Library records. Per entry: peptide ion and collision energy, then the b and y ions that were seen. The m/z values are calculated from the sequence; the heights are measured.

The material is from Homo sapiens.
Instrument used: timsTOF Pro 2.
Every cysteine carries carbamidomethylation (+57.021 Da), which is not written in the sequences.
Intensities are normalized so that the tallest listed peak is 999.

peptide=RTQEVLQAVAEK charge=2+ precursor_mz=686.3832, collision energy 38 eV
258.156 85 b2
276.155 155 y2
347.193 700 y3
386.215 36 b3
446.261 453 y4
515.257 122 b4
517.298 108 y5
614.326 831 b5
645.357 138 y6
727.410 618 b6
758.441 145 y7
855.468 539 b7
857.509 181 y8
926.505 999 b8
1025.574 381 b9
1096.611 138 b10
1114.610 49 y10
1215.658 53 y11
1225.654 200 b11

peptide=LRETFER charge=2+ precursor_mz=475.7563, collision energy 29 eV
399.235 341 b3
451.230 460 y3
500.283 373 b4
552.278 642 y4
647.351 428 b5
681.320 999 y5
776.394 79 b6
837.421 87 y6

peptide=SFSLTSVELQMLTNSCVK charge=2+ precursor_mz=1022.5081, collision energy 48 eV
235.108 608 b2
322.140 659 b3
406.212 237 y3
435.224 711 b4
493.244 566 y4
536.271 639 b5
607.287 999 y5
623.304 206 b6
708.334 896 y6
821.419 700 y7
851.415 103 b8
952.459 453 y8
1080.518 958 y9
1092.557 639 b10
1193.602 391 y10
1223.598 288 b11
1322.644 546 y11
1336.682 103 b12
1421.713 412 y12
1508.745 258 y13
1609.792 268 y14

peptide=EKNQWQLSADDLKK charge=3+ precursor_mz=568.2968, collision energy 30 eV
275.208 333 y2
345.195 983 y6++
372.188 619 b3
388.292 793 y3
388.711 444 y7++
464.238 571 b7++
500.246 396 b4
503.319 999 y4
618.346 444 y5
686.326 761 b5
689.383 951 y6
723.373 650 y12++
776.415 888 y7
787.420 634 y13++
814.384 190 b6
889.499 349 y8
1017.557 159 y9
1203.637 333 y10

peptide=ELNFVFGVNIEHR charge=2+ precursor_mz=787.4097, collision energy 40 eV
357.177 999 b3
441.220 303 y3
504.245 247 b4
554.305 606 y4
603.314 595 b5
668.347 539 y5
767.416 640 y6
824.437 741 y7
971.506 741 y8
1070.574 123 y9
1217.643 528 y10

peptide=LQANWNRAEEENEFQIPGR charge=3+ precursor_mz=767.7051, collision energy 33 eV
242.150 294 b2
313.187 260 b3
329.193 452 y3
427.230 329 b4
442.277 335 y4
477.749 233 b8++
480.749 75 y8++
545.270 68 y9++
570.336 287 y5
606.791 144 b10++
613.309 246 b5
717.404 192 y6
727.352 192 b6
844.903 157 y14++
846.447 68 y7
866.390 68 b14++
930.419 322 b15++
937.943 335 y15++
954.490 260 b8
960.490 383 y8
994.964 999 y16++
1030.483 575 y17++
1083.533 75 b9
1094.512 68 y18++
1212.576 404 b10
1218.575 267 y10
1341.618 157 b11
1347.618 356 y11
1455.661 192 b12
1584.704 301 b13

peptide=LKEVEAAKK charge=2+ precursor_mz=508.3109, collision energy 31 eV
275.208 148 y2
470.297 271 b4
645.393 999 y6
774.436 617 y7
902.531 715 y8

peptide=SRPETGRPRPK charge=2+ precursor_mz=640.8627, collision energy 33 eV
244.140 153 b2
497.319 375 y4
571.283 777 b5
811.490 361 y7
1037.560 999 b9
1037.585 139 y9